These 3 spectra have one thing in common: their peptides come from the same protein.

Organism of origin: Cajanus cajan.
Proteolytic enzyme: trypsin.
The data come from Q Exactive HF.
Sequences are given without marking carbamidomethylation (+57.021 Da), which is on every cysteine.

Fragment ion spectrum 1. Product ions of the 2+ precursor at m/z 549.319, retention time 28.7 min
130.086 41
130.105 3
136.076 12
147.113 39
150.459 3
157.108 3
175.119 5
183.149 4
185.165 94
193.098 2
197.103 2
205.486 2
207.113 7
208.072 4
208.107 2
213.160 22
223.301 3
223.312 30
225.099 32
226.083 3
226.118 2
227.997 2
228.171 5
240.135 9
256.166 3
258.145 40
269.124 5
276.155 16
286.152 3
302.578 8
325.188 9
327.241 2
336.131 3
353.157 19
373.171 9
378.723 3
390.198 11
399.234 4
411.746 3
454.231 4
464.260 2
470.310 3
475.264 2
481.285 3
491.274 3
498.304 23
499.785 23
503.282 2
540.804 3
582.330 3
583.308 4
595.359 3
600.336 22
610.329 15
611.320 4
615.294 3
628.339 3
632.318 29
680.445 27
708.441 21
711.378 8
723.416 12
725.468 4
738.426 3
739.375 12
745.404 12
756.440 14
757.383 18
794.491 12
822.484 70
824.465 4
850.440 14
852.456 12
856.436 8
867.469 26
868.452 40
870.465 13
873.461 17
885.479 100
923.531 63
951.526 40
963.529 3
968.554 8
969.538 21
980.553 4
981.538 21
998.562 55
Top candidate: VIERPLNEK, probability 0.99
Annotation: y1 +K at 147.113; y2 +E at 276.155; y3 +N at 390.198; y4 +L at 503.282; y5 +P at 600.336; y6 +R at 756.440; y6++ at 378.723; y7 +E at 885.479; y8 +I at 998.562; y8++ at 499.785; b2 +VI at 213.160; b4 +ER at 498.304; b5 +P at 595.359; b6 +L at 708.441; b7 +N at 822.484; b7++ at 411.746; b8 +E at 951.526; y1-NH3 at 130.086; y2-H2O at 258.145; y3-NH3 at 373.171; y5-H2O at 582.330; y5-NH3 at 583.308; y6-H2O at 738.426; y7-H2O at 867.469; y7-NH3 at 868.452; y8-H2O at 980.553; y8-NH3 at 981.538; y8-NH3++ at 491.274; a2 at 185.165; a4 at 470.310; a6 at 680.445; a7 at 794.491; a8 at 923.531; precursor-NH3++ at 540.804; int(ER) at 286.152; int(PLN) at 325.188; int(IER) at 399.234; int(PLNE) at 454.231; int(RPLN) at 481.285

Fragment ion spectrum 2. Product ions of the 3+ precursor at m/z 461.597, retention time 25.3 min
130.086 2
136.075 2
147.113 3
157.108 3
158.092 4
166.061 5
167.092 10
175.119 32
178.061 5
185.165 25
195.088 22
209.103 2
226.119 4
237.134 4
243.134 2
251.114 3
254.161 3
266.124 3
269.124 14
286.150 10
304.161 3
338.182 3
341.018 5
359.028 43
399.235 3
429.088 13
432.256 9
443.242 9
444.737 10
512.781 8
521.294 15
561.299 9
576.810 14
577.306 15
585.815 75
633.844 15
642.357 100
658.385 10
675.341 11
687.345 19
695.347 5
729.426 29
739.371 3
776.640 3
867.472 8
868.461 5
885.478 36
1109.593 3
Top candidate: VIERPLNEKER, probability 0.99
Annotation: y1 +R at 175.119; y2 +E at 304.161; y3 +K at 432.256; y4 +E at 561.299; y5 +N at 675.341; y7 +PL at 885.478; y7++ at 443.242; y8++ +R at 521.294; y9++ +E at 585.815; y10++ +I at 642.357; y1-H2O at 157.108; y1-NH3 at 158.092; y2-H2O at 286.150; y7-H2O at 867.472; y8-NH3++ at 512.781; y9-H2O++ at 576.810; y9-NH3++ at 577.306; y10-NH3++ at 633.844; a2 at 185.165; int(IE) at 243.134; int(RP) at 254.161; int(IER) at 399.235

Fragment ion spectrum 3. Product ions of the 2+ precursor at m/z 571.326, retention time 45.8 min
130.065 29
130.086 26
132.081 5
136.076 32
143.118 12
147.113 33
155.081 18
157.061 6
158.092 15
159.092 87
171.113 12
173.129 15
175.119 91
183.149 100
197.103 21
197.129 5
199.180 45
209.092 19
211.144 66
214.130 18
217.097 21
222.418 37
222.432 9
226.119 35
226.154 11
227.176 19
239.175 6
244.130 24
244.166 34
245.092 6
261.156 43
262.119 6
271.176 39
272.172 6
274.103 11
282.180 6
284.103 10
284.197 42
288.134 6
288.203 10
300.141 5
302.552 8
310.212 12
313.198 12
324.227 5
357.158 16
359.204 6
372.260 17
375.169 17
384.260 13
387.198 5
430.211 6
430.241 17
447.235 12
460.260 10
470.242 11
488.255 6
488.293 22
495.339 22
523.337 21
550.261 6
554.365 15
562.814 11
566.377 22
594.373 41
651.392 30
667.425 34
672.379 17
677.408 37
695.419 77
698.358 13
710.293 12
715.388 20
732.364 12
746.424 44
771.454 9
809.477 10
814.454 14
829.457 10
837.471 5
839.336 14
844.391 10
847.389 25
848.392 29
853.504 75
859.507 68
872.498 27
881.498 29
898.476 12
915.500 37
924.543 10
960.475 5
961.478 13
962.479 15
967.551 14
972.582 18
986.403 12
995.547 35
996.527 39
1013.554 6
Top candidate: GRVPIATWNK, probability 0.99
Annotation: y1 +K at 147.113; y2 +N at 261.156; y3 +W at 447.235; y7 at 829.457; b2 +GR at 214.130; b3 +V at 313.198; b5 +PI at 523.337; b6 +A at 594.373; b7 +T at 695.419; b8 +W at 881.498; b9 +N at 995.547; y1-NH3 at 130.086; y2-NH3 at 244.130; y3-NH3 at 430.211; b2-NH3 at 197.103; b7-H2O at 677.408; a5 at 495.339; a6 at 566.377; a7 at 667.425; a8 at 853.504; a9 at 967.551; precursor-NH3++ at 562.814; int(PIA) at 282.180; int(VPI) at 310.212; W immonium at 159.092

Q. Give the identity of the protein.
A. Laforin (KK1_044828, A0A151QVA7).

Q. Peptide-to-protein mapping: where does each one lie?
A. GRVPIATWNK (75-84), VIERPLNEK (454-462), VIERPLNEKER (454-464).

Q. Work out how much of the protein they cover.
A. Out of 507 residues, 21; that is 4%.